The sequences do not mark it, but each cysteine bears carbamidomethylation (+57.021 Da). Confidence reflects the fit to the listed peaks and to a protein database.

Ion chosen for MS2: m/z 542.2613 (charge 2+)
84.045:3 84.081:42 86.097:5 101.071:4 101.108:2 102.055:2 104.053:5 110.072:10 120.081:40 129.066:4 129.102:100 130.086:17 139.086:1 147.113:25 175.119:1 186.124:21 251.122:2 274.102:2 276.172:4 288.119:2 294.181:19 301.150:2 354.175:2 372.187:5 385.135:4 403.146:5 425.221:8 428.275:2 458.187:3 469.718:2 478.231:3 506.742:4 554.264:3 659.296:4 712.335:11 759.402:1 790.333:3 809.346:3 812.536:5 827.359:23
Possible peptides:
  AGKDGTEMFK - confident
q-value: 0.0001
Observed mass: 1082.508 Da
Peak identities:
  84.05 imm(E-H2O)
  84.08 imm(K-NH3)
  101.07 a2
  101.11 imm(K)
  102.06 imm(E)
  104.05 imm(M)
  120.08 imm(F)
  129.07 b2
  129.10 y1-H2O
  130.09 y1-NH3
  147.11 y1
  186.12 internal GK
  274.10 internal DGT
  276.17 y2-H2O
  288.12 internal GTE
  294.18 y2
  301.15 internal GKD
  354.18 b4-H2O
  372.19 b4
  403.15 internal DGTE
  425.22 y3
  469.72 y8-NH3++
  478.23 y8++
  506.74 y9++
  554.26 y4
  659.30 b7
  712.34 y6
  790.33 b8
  809.35 y7-H2O
  827.36 y7

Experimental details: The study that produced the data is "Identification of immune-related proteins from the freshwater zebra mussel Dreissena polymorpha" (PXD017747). Sample origin: Dreissena polymorpha. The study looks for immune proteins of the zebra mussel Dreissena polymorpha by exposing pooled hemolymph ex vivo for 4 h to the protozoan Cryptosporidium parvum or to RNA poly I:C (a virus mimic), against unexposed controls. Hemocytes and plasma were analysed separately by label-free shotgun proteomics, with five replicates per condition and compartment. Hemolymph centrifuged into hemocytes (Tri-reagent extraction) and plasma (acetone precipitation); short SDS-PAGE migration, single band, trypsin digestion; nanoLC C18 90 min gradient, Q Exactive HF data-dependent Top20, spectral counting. The protein sample was treated with trypsin for digestion. Analysis was carried out on Q Exactive HF.